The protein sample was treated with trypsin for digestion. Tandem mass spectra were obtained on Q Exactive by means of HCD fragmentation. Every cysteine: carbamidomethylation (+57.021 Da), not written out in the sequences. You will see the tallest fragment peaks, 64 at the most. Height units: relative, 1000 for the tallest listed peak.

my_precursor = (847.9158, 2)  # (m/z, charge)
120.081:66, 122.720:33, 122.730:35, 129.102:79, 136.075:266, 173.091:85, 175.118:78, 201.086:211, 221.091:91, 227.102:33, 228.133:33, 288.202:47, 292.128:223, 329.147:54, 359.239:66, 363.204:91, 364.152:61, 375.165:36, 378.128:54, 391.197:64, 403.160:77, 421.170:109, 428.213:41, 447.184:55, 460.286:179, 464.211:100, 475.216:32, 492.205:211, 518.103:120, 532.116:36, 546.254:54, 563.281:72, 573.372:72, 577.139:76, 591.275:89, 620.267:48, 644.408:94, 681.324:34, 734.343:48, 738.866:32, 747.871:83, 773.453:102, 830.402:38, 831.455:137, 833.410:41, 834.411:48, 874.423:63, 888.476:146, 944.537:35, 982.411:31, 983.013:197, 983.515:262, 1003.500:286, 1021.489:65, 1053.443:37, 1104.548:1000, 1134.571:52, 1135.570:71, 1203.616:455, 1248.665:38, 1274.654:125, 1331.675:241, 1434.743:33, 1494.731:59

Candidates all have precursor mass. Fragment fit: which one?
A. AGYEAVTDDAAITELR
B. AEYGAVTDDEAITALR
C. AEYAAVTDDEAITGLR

B, that is, AEYGAVTDDEAITALR.

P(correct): 0.99
Peak annotations: 136.075 imm. Y, 173.091 a2, 175.118 y1, 201.086 b2, 221.091 int(YG), 228.133 int(GAV), 288.202 y2, 292.128 int(YGA), 359.239 y3, 364.152 b3, 391.197 int(YGAV), 403.160 b4-H2O, 421.170 b4, 460.286 y4, 464.211 a5, 492.205 b5, 563.281 a6, 573.372 y5, 591.275 b6, 644.408 y6, 738.866 y14-H2O²⁺, 747.871 y14²⁺, 773.453 y7, 888.476 y8, 1003.500 y9, 1104.548 y10, 1203.616 y11, 1274.654 y12, 1331.675 y13, 1494.731 y14